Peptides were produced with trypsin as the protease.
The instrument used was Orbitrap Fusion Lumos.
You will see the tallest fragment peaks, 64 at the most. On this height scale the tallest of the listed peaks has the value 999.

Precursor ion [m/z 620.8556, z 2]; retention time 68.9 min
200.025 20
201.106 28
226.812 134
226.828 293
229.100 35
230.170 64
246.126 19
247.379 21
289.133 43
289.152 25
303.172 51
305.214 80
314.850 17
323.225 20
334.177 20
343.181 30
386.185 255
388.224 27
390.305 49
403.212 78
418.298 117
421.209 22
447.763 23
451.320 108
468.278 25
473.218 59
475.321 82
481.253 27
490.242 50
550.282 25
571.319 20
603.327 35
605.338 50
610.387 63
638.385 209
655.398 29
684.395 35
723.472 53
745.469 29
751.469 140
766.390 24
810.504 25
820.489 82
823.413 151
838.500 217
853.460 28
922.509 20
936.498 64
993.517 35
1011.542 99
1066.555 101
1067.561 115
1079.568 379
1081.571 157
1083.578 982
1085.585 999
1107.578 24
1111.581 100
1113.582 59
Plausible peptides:
1) [TMTpro]-LGYLSPMR: 0.99
PTMs: a TMTpro tag on the N-terminus
Elemental formula: C50[13C]7H94N12[15N]2O14S
Calculated monoisotopic mass: 1239.6970 Da
Precursor error: -0.3 ppm
Share of listed intensity explained: 30%
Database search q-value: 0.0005
Order not shown by the fragments: P6-R8
Annotated peaks:
200.025 20 none
201.106 28 none
226.812 134 none
226.828 293 none
229.100 35 none
230.170 64 none
246.126 19 none
247.379 21 none
289.133 43 y2-NH3
289.152 25 none
303.172 51 none
305.214 80 whole tag
314.850 17 none
323.225 20 none
334.177 20 internal-GYL
343.181 30 none
386.185 255 y3-NH3
388.224 27 none
390.305 49 a1
403.212 78 y3
418.298 117 b1
421.209 22 internal-GYLS
447.763 23 none
451.320 108 none
468.278 25 none
473.218 59 y4-NH3
475.321 82 b2
481.253 27 none
490.242 50 y4
550.282 25 none
571.319 20 none
603.327 35 y5
605.338 50 none
610.387 63 a3
638.385 209 b3
655.398 29 none
684.395 35 none
723.472 53 a4
745.469 29 none
751.469 140 b4
766.390 24 y6
810.504 25 a5
820.489 82 b5-H2O
823.413 151 y7
838.500 217 b5
853.460 28 none
922.509 20 none
936.498 64 none
993.517 35 none
1011.542 99 none
1066.555 101 none
1067.561 115 none
1079.568 379 none
1081.571 157 none
1083.578 982 none
1085.585 999 none
1107.578 24 none
1111.581 100 none
1113.582 59 none